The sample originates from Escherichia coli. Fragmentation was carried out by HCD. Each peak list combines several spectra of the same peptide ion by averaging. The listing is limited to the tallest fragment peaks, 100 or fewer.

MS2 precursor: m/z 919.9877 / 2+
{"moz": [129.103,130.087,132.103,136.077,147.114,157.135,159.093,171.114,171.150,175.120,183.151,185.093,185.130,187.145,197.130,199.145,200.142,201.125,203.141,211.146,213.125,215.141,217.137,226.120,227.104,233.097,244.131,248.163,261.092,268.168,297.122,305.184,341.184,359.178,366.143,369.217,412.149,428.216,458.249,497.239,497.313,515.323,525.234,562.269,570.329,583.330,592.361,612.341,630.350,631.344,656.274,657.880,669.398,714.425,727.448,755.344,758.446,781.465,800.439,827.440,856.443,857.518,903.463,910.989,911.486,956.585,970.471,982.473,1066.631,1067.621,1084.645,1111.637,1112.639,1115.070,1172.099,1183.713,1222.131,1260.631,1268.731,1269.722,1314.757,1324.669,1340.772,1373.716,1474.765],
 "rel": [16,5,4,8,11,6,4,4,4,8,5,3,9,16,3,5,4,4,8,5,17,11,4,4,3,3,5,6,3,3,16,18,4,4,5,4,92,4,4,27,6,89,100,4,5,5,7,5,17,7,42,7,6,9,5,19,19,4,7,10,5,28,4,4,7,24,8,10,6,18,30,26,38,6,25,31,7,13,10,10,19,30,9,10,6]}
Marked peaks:
ion	m/z
y1-H2O	129.103
y1-NH3	130.087
y1	147.114
LG internal	171.114
VV-CO internal	171.150
PL-CO internal	183.151
VV internal	199.145
PL internal	211.146
KD internal	244.131
y2	248.163
PLG internal	268.168
b3	297.122
y3	305.184
KDP internal	341.184
MVQ internal	359.178
PLGT internal	369.217
b4	412.149
MVQV internal	458.249
a5	497.239
y5-H2O	497.313
y5	515.323
b5	525.234
y11^2	592.361
y6-H2O	612.341
y6	630.350
y6+i	631.344
b6	656.274
y12^2	657.880
y13^2	714.425
b7	755.344
y7	758.446
y8	857.518
p-H2O^2	910.989
p-NH3^2	911.486
y9	956.585
b9	982.473
y10-H2O	1066.631
y10-NH3	1067.621
y10	1084.645
y11	1183.713
y12	1314.757
b12	1324.669
Candidate: Q(-17.03)GQDLMVQVVKDPLGTK
Estimated confidence: 99%
Other possibilities: none
Molecular formula: C80H135N21O26S | Monoisotopic mass: 1837.9608 Da | Organism: Escherichia coli